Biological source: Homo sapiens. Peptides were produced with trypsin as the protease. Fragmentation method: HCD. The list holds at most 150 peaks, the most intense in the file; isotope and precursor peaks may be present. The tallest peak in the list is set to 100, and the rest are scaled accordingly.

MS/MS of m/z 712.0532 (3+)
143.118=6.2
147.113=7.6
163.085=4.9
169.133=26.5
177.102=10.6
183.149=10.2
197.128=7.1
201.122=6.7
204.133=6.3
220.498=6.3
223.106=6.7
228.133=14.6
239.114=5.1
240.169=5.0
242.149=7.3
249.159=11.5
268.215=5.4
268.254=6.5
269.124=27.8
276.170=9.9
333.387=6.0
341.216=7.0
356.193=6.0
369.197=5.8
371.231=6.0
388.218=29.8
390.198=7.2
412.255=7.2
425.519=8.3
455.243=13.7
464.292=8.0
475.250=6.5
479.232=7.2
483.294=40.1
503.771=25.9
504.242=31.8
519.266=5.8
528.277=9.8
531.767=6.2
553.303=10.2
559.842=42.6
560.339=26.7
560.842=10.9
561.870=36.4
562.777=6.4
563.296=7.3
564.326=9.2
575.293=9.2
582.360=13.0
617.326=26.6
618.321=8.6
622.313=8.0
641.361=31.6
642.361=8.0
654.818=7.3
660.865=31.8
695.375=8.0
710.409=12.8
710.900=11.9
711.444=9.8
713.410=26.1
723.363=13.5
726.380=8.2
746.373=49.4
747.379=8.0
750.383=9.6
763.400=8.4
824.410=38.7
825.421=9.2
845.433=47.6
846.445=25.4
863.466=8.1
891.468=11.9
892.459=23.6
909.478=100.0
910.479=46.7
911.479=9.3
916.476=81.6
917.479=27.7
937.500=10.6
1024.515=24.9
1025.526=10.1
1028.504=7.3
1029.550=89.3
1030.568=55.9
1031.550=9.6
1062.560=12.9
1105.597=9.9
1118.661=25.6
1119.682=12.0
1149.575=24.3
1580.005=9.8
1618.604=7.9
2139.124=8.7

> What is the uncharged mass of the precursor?
Taking the proton mass 1.00728 off the m/z and then multiplying by 3 gives 2133.138 Da.

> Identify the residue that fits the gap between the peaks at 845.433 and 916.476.
The residue matching the gap of 71.043 is alanine (A), residue mass 71.037.

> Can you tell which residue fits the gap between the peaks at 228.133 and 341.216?
A gap of 113.083 fits leucine or isoleucine (L/I), residue mass 113.084.

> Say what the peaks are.
y1 +K (147.113); y3 +QD (390.198); y4 +N (504.242); y5 +I (617.326); y6 +Q(+0.98) (746.373); y7 +V (845.433); y8 +A (916.476); y9 +L (1029.550); b3 +LGG (228.133); b4 +L (341.216); b7 +TQA (641.361); b10 +PGN (909.478); b12 +PV (1105.597); b6-NH3 (553.303); b10-H2O (891.468); b10-NH3 (892.459); a2 (143.118); internal PGN (269.124); internal INQ (356.193); b7 isotope (642.361); y6 isotope (747.379); b10 isotope (910.479); b10 2nd isotope (911.479); y8 isotope (917.479)

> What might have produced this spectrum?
{"LGGLTQAPGNPVLAVQ(+0.98)INQDK": "99%"}

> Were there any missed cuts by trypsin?
No, none.